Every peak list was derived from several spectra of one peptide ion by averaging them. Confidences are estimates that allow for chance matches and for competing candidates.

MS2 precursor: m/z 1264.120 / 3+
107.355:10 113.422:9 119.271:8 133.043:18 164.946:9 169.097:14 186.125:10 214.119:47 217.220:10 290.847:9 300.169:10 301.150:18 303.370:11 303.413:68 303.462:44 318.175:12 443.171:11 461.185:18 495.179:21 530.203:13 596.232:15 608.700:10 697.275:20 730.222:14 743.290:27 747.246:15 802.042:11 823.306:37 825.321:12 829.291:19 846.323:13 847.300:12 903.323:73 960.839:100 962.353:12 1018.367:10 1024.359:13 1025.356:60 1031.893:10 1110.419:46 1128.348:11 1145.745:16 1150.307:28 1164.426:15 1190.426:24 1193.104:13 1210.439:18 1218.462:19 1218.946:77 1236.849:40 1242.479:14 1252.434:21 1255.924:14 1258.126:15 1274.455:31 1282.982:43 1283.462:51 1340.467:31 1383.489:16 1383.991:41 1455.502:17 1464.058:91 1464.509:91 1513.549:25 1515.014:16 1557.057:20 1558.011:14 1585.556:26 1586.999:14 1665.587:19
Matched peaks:
133.043: imm C(cam)
186.125: a2
214.119: b2
301.150: b3
443.171: b4-H2O
461.185: b4
495.179: y3
596.232: y4
697.275: y5
743.290: y11(2+)
747.246: b7-H2O
823.306: y12(2+)
825.321: y6
846.323: b8-H2O
847.300: b8-NH3
903.323: y13(2+)
960.839: y14(2+)
1024.359: b9
1025.356: y15(2+)
1110.419: y17(2+)
1128.348: y8-NH3
1190.426: y18(2+)
1210.439: y19-NH3(2+)
1218.946: y19(2+)
1258.126: parent-H2O(3+)
1274.455: y20-NH3(2+)
1282.982: y20(2+)
1283.462: y20(2+) isotope
1340.467: y21(2+)
1383.991: y22(2+)
1455.502: y23-NH3(2+)
1513.549: y24(2+)
1557.057: y25(2+)
1585.556: y26(2+)
1665.587: y27(2+)
Candidates, best first:
1) VNSC(+57.02)C(+57.02)GSVC(+57.02)SDQGC(+57.02)GLEN(+0.98)C(+57.02)C(+57.02)RPSC(+57.02)C(+57.02)QTTC(+57.02)C(+57.02)R (secure)
PTMs: carbamidomethylation on C4, carbamidomethylation on C5, carbamidomethylation on C9, carbamidomethylation on C14, deamidation on N18, carbamidomethylation on C19, carbamidomethylation on C20, carbamidomethylation on C24, carbamidomethylation on C25, carbamidomethylation on C29 and carbamidomethylation on C30; Elemental formula: C136H224N50O57S10; Matched intensity: 59%; Bonds covered: 21 of 30

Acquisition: Organism of origin: Escherichia coli. Fragmented by HCD.